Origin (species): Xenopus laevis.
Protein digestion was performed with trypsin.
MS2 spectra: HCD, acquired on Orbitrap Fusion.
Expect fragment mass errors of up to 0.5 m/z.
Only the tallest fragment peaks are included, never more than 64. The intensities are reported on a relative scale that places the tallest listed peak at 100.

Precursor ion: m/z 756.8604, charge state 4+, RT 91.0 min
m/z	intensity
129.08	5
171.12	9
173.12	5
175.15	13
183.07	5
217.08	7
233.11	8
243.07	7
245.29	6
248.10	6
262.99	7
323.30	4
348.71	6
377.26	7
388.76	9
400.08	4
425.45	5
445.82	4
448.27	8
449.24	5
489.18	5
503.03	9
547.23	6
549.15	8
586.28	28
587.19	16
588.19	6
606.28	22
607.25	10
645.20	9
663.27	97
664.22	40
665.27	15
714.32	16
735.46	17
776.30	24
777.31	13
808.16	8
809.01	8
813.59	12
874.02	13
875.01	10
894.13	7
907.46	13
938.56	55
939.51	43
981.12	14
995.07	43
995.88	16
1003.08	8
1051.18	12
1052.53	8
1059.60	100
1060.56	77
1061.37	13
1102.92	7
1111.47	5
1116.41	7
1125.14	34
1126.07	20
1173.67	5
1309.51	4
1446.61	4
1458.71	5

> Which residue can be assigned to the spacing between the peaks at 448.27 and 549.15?
That is a gap of 100.88, so it matches threonine (T) (residue mass 101.05).

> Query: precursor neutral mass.
Mass (neutral) 3023.412 Da, computed as (m/z − 1.00728) × 4.

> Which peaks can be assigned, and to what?
m/z 175.15: y1+ +R
m/z 377.26: y3+ +MA
m/z 448.27: y4+ +A
m/z 549.15: y5+ +T
m/z 606.28: y6+ +G
m/z 663.27: y7+ +G
m/z 776.30: y8+ +L
m/z 388.76: y8++
m/z 907.46: y9+ +M
m/z 1051.18: y19++
m/z 874.02: b16++
m/z 938.56: b17++ +E
m/z 995.07: b18++ +L
m/z 1059.60: b19++ +E
m/z 1125.14: b20++ +M
m/z 645.20: y7-H2O+
m/z 813.59: y15-H2O++
m/z 607.25: y6+ isotope
m/z 664.22: y7+ isotope
m/z 777.31: y8+ isotope

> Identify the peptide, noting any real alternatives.
ASLEGTLHDTEARYAMELEMLGGTAMAR [99%]